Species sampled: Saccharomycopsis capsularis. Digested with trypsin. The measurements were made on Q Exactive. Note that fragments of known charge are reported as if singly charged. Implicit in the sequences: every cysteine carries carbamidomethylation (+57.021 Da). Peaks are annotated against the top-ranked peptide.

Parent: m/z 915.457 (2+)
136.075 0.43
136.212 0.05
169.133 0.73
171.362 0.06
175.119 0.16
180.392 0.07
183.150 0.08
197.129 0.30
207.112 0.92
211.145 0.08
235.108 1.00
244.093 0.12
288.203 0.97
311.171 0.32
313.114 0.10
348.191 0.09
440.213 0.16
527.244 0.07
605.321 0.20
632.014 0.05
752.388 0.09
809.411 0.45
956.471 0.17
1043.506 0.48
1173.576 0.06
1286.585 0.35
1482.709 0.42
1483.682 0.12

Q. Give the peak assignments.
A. 235.108 [b2] | 288.203 [y2] | 207.112 [a2] | 169.133 [internal-PV-CO] | 1043.506 [y9] | 809.411 [y7] | 136.075 [Y immonium] | 1482.709 [y13] | 1286.585 [y11] | 311.171 [internal-PVN] | 197.129 [internal-PV] | 605.321 [y5] | 956.471 [y8] | 175.119 [y1] | 440.213 [internal-PVNE] | 244.093 [internal-NE] | 348.191 [b3] | 752.388 [y6] | 527.244 [internal-PVNES]

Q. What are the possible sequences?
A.
#1 AYLPVNESFGFTTDLR | firm, 99%

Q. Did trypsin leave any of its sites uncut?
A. Zero.

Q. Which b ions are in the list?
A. b2 and b3.

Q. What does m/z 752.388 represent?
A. The signal at m/z 752.388 is annotated y6: the last 6 residues (FTTDLR), charge 1+.